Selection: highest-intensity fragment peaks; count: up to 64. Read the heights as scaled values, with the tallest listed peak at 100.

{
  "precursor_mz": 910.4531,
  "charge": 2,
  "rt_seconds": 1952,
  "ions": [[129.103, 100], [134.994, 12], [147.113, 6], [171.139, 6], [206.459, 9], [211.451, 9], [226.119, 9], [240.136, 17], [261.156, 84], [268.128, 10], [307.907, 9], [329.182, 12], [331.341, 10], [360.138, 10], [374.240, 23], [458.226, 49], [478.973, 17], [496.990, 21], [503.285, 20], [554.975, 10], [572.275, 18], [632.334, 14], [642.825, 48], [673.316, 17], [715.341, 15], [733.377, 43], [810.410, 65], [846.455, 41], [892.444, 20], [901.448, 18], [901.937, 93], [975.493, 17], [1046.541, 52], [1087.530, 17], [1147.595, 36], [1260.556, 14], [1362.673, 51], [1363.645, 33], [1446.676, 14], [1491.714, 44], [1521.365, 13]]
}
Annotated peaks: 129.10 = y_1-H2O, 147.11 = y_1, 261.16 = y_2, 329.18 = b_3, 374.24 = y_3, 458.23 = b_4, 503.29 = y_4, 572.28 = b_5, 632.33 = y_5, 673.32 = b_6, 733.38 = y_6, 810.41 = y_14 2+, 846.46 = y_7, 901.45 = p-H2O 2+, 901.94 = p-NH3 2+, 975.49 = y_8, 1046.54 = y_9, 1087.53 = b_10, 1147.60 = y_10, 1362.67 = y_12, 1446.68 = b_13, 1491.71 = y_13
Plausible peptides:
#1 AEKENTTAELTEEINK - very high, 99%
Calculated monoisotopic mass: 1818.8847 Da; Bonds covered: 14 of 15; Source protein: Hyaluronan mediated motility receptor (HMMR, O75330); Location: 563-578; Protein's organism: Homo sapiens; Observed mass: 1818.892 Da

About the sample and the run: The origin of the sample is Homo sapiens. Digest: trypsin. The spectra were recorded with HCD fragmentation.